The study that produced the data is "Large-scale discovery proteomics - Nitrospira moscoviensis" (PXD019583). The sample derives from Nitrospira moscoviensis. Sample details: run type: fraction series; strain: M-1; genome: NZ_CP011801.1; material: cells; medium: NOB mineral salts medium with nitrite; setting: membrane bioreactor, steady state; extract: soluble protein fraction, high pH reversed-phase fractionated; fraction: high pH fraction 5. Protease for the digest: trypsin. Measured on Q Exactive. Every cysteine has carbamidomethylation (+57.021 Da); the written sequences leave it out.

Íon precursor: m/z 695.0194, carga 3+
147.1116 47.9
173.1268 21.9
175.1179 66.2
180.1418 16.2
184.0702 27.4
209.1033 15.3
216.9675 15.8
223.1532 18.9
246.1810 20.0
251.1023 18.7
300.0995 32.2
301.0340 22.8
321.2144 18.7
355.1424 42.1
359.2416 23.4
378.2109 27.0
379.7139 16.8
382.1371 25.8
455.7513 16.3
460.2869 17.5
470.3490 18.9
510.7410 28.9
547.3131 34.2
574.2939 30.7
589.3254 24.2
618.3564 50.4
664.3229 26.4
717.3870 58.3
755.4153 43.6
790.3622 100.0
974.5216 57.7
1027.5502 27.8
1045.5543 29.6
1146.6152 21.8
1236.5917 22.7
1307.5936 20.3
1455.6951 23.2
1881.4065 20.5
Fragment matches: [(175.1179, "y(1)"), (359.2416, "y(3)"), (460.2869, "y(4)"), (510.7410, "b(10)-H2O^2"), (574.2939, "b(6)"), (589.3254, "y(5)"), (717.3870, "y(6)"), (790.3622, "b(8)"), (974.5216, "y(9)"), (1027.5502, "y(10)-H2O"), (1045.5543, "y(10)"), (1146.6152, "y(11)")]
Possible peptides:
* RGTASTTDFTAGSIQETLAR (90%)
Formula: C86H143N27O33 | Monoisotopic mass: 2082.0342 Da | Intensity explained: 42% | Backbone bonds with an ion: 10 of 19 | Order taken from the database: R1-T6, T7-D8, G12-I14, L18-A19